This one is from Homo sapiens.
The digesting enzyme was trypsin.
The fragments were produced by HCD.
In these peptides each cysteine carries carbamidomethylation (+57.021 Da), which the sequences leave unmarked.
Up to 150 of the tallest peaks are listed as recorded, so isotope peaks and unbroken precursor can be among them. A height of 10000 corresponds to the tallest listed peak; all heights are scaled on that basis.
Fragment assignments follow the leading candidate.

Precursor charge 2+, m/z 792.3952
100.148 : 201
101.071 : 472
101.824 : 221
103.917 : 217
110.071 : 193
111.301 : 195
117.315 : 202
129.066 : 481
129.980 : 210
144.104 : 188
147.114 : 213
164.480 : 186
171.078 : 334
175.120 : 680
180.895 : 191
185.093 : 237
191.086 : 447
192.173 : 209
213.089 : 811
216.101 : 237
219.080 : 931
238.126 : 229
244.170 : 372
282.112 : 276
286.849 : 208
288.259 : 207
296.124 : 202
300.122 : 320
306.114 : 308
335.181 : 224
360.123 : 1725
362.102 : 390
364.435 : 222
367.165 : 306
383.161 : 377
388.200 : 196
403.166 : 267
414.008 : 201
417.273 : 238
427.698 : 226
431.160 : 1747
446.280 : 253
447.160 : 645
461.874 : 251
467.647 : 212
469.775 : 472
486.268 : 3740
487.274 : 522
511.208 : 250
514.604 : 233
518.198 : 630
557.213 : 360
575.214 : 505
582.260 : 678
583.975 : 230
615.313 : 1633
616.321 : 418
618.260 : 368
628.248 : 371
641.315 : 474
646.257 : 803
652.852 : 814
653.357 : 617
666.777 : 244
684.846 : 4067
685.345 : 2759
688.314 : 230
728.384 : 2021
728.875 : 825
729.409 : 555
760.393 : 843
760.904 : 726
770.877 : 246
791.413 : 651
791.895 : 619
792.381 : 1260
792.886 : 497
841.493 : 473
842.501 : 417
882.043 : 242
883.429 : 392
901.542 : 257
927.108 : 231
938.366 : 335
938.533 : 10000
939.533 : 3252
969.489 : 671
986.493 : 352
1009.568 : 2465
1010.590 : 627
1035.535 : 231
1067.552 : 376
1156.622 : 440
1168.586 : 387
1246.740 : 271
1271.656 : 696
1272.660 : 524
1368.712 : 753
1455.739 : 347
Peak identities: 175.120: y1 | 486.268: y4 | 615.313: y5 | 728.384: y6 | 841.493: y7 | 938.533: y8 | 469.775: y8^2+ | 1009.568: y9 | 1156.622: y10 | 1271.656: y11 | 1368.712: y12 | 684.846: y12^2+ | 1455.739: y13 | 129.066: b2 | 216.101: b3 | 575.214: b6 | 646.257: b7 | 969.489: b10 | 652.852: y12-CH4SO^2+ | 557.213: b6-H2O | 628.248: b7-H2O | 101.071: a2 | 618.260: a7 | 760.393: precursor-CH4SO^2+ | 185.093: SP internal | 191.086: M[Oxidation]A-CO internal | 213.089: PD internal | 219.080: M[Oxidation]A internal | 282.112: SPD-H2O internal | 300.122: SPD internal | 360.123: PDM[Oxidation] internal | 431.160: PDM[Oxidation]A internal | 447.160: SPDM[Oxidation] internal | 487.274: y4 isotope | 616.321: y5 isotope | 653.357: y12-CH4SO^2+ isotope | 685.345: y12^2+ isotope | 842.501: y7 isotope | 939.533: y8 isotope | 1272.660: y11 isotope
Leading candidate: GASPDM[Oxidation]APILEPVDR (0.99)
Mass error: +6.1 ppm; Intensity explained: 71%; Backbone bonds with an ion: 11 of 14; Protein match: Protein prune homolog 2 (PRUNE2, Q8WUY3); Location: 2209-2223